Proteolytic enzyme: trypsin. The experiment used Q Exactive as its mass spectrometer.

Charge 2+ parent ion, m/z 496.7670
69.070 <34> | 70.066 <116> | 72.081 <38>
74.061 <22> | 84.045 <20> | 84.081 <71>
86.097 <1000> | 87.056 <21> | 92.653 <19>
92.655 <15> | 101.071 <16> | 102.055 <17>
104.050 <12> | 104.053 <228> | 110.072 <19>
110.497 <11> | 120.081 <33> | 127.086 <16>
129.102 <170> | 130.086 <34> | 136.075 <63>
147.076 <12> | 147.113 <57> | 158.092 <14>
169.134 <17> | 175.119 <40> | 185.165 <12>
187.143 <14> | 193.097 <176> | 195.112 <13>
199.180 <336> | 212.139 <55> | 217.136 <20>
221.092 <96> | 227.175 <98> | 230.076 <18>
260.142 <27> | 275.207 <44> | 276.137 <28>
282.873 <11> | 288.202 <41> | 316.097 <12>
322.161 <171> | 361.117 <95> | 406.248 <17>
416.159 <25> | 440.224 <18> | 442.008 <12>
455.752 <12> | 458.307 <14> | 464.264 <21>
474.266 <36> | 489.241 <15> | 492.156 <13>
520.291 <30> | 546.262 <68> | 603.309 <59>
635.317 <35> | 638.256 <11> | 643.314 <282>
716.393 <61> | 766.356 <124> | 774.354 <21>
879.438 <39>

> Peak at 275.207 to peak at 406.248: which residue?
Difference 131.041, in line with methionine (M) (residue mass 131.040).

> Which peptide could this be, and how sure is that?
ILMDNMKK
P(correct): 99%

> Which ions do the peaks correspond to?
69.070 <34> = unknown | 70.066 <116> = unknown | 72.081 <38> = unknown
74.061 <22> = unknown | 84.045 <20> = unknown | 84.081 <71> = imm(K-NH3)
86.097 <1000> = imm(L/I) | 87.056 <21> = imm(N) | 92.653 <19> = unknown
92.655 <15> = unknown | 101.071 <16> = unknown | 102.055 <17> = unknown
104.050 <12> = unknown | 104.053 <228> = imm(M) | 110.072 <19> = unknown
110.497 <11> = unknown | 120.081 <33> = unknown | 127.086 <16> = unknown
129.102 <170> = y1-H2O+ | 130.086 <34> = y1-NH3+ | 136.075 <63> = unknown
147.076 <12> = unknown | 147.113 <57> = y1+ | 158.092 <14> = unknown
169.134 <17> = unknown | 175.119 <40> = unknown | 185.165 <12> = unknown
187.143 <14> = unknown | 193.097 <176> = unknown | 195.112 <13> = unknown
199.180 <336> = a2+ | 212.139 <55> = unknown | 217.136 <20> = unknown
221.092 <96> = unknown | 227.175 <98> = b2+ | 230.076 <18> = internal-DN
260.142 <27> = internal-MK | 275.207 <44> = y2+ | 276.137 <28> = unknown
282.873 <11> = unknown | 288.202 <41> = unknown | 316.097 <12> = unknown
322.161 <171> = unknown | 361.117 <95> = internal-MDN | 406.248 <17> = y3+
416.159 <25> = unknown | 440.224 <18> = y7++ | 442.008 <12> = unknown
455.752 <12> = unknown | 458.307 <14> = unknown | 464.264 <21> = unknown
474.266 <36> = unknown | 489.241 <15> = unknown | 492.156 <13> = internal-MDNM
520.291 <30> = y4+ | 546.262 <68> = unknown | 603.309 <59> = unknown
635.317 <35> = y5+ | 638.256 <11> = unknown | 643.314 <282> = unknown
716.393 <61> = unknown | 766.356 <124> = y6+ | 774.354 <21> = unknown
879.438 <39> = y7+

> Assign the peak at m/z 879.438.
It is y7+ at m/z 879.438: the last 7 residues (LMDNMKK), charge 1+.

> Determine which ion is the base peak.
m/z 86.097 is labelled imm(L/I), which refers to the immonium ion of leucine or isoleucine.

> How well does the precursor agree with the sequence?
Theory gives m/z 496.7670; the error is then 0.0 ppm.